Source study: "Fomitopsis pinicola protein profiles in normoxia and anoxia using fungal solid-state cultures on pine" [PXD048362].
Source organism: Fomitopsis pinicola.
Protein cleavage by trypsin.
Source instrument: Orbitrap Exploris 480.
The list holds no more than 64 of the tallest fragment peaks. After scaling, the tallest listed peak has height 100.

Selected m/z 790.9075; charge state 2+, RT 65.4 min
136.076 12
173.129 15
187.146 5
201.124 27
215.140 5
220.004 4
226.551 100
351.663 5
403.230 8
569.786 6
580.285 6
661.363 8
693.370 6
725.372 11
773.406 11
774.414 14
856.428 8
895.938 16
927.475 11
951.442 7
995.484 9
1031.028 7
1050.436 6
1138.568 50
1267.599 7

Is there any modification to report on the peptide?
Modifications to report: none.

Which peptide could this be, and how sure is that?
SLLEPNAYINYQR
Reliability: 99%

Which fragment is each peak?
1138.568	y9
201.124	b2
173.129	a2
136.076	immonium Y
725.372	b7
927.475	y7
856.428	y6
1267.599	y10
693.370	y5
569.786	y9^2
580.285	y4